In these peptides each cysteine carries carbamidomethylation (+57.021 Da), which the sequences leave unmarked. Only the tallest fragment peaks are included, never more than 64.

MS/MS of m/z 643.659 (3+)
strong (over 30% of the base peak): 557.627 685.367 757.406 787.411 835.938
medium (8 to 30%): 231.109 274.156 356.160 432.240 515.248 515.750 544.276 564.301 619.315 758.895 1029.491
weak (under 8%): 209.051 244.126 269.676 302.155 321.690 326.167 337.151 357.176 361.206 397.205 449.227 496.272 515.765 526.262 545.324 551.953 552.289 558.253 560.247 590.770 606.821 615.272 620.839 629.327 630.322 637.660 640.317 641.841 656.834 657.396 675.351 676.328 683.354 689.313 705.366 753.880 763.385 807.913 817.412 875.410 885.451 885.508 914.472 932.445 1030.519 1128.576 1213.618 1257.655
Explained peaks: 231.109 -> a2, 244.126 -> y2-H2O, 321.690 -> y6²⁺, 326.167 -> DPL internal, 356.160 -> b3, 357.176 -> LEN internal, 361.206 -> y3, 397.205 -> DPLA internal, 432.240 -> y4, 496.272 -> PLAVD internal, 544.276 -> PGFLE internal, 545.324 -> y5, 557.627 -> y15³⁺, 560.247 -> b5, 564.301 -> y10²⁺, 637.660 -> precursor-H2O³⁺, 685.367 -> y12²⁺, 757.406 -> y7, 758.895 -> y13²⁺, 787.411 -> y14²⁺, 835.938 -> y15²⁺, 885.508 -> y8
Peptide candidates: {"(-18.01)-EFPGFLENQKDPLAVDK": 0.75}
Measured neutral mass: 1927.955 Da

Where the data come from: The sample was taken from Homo sapiens. Cleavage enzyme: trypsin. Mass spectrometer: autoflex.